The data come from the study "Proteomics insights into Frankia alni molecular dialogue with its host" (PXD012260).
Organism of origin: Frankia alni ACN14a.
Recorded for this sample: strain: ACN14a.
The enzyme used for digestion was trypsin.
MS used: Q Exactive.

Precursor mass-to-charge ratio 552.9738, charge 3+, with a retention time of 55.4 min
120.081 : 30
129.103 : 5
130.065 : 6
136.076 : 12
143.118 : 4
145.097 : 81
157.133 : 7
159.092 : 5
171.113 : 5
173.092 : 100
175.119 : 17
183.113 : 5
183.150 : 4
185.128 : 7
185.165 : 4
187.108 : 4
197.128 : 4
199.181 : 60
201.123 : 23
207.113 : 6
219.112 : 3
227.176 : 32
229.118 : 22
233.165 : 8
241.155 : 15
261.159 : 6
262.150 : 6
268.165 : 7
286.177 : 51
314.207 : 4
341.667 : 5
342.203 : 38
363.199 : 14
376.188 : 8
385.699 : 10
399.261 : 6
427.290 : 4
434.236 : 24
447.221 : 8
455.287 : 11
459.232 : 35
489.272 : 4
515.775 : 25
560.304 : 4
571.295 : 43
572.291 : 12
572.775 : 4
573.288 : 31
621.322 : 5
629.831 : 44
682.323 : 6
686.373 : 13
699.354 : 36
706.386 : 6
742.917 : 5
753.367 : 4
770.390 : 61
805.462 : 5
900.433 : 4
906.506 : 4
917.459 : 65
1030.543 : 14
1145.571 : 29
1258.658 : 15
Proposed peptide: TALILDIFAQHATSR - 99%
Mods: none; Formula: C74H121N21O22; Calculated monoisotopic mass: 1655.8995 Da; Matched intensity: 89%; Bonds covered: 13 of 14; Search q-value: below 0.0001; Protein match: GTPase HflX (hflX, Q0RDY0); Residues: 173-187; Taxon: Frankia alni; Measured neutral mass: 1655.900 Da
Peak identities:
120.081: imm(F)
145.097: a2
157.133: internal AL-CO
173.092: b2
175.119: y1
185.128: internal AL
199.181: internal LI-CO
201.123: internal LD-CO
219.112: internal FA
227.176: internal LI
229.118: internal LD
233.165: internal IF-CO
261.159: internal IF
262.150: y2
268.165: b3-H2O
286.177: b3
341.667: y6-NH3^2
342.203: internal ILD
363.199: y3
376.188: internal DIF
385.699: y7^2
399.261: b4
434.236: y4
447.221: internal DIFA
455.287: internal LILD
459.232: y8^2
489.272: internal LDIF
515.775: y9^2
571.295: y5
573.288: y10^2
621.322: y11-NH3^2
629.831: y11^2
682.323: y6-NH3
686.373: y12^2
699.354: y6
742.917: y13^2
753.367: y7-NH3
770.390: y7
900.433: y8-NH3
917.459: y8
1030.543: y9
1145.571: y10
1258.658: y11